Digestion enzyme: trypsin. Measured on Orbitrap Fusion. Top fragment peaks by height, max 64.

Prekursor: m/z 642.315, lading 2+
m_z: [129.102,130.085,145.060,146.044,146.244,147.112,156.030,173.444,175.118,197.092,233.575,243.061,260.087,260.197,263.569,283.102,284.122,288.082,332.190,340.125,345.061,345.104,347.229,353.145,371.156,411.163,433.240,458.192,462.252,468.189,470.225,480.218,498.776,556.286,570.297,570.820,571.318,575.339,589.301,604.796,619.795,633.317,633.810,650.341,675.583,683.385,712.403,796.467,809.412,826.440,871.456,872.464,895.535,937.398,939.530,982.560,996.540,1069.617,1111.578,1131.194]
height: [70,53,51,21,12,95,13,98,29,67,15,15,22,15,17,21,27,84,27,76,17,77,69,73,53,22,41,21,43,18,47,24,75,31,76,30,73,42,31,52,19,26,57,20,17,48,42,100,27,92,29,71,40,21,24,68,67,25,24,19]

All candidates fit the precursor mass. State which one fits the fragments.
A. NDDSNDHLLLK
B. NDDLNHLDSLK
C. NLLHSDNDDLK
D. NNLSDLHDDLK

The answer is B.

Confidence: firm, 99%
What each peak is: 129.102 (y1-H2O), 130.085 (y1-NH3), 147.112 (y1), 260.197 (y2), 345.104 (b3), 347.229 (y3), 458.192 (b4), 462.252 (y4), 480.218 (int DLNH), 575.339 (y5), 633.317 (precursor-H2O++), 633.810 (precursor-NH3++), 712.403 (y6), 809.412 (y7-NH3), 826.440 (y7), 937.398 (b8), 939.530 (y8)